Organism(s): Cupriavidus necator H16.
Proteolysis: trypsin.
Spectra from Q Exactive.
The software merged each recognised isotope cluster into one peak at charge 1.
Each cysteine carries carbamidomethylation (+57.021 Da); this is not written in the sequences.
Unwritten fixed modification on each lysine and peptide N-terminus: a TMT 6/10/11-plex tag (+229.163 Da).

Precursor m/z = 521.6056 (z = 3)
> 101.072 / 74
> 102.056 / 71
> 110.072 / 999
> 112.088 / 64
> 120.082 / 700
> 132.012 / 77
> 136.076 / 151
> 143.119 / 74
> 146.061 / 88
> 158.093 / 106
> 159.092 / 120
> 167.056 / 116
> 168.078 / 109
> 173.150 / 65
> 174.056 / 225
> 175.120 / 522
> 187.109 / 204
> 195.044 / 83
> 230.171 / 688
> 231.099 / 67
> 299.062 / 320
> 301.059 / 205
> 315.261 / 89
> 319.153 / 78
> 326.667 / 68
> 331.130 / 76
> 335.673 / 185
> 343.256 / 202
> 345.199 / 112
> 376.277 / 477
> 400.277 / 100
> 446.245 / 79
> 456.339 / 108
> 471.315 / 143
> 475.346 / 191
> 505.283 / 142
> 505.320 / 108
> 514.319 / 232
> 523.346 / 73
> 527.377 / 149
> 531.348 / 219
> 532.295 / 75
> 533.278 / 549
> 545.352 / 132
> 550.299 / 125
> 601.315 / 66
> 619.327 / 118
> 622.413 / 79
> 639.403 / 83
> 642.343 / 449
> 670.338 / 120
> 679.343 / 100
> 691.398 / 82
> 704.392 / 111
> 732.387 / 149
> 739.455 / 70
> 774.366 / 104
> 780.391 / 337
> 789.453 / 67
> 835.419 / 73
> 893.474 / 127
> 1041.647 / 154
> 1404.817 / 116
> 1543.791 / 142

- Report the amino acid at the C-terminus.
  Arginine, i.e. R.

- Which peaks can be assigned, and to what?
  175.120: y1; 550.299: y4; 679.343: y5; 780.391: y6; 893.474: y7; 345.199: b1; 446.245: b2; 533.278: b3; 670.338: b4; 335.673: b4(2+); 158.093: y1-NH3; 532.295: y4-H2O; 326.667: b4-H2O(2+); 505.283: a3; 642.343: a4; 102.056: imm E; 110.072: imm H; 112.088: imm R-NH3; 120.082: imm F; 230.171: tag ion

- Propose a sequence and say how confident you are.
  1. DTSHLTELFDR 0.99

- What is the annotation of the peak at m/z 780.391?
  Ion: y6. m/z: 780.391. Corresponds to the last 6 residues (TELFDR), charge 1+.

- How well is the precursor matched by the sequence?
  The computed m/z is 521.6053; the error is therefore +0.7 ppm.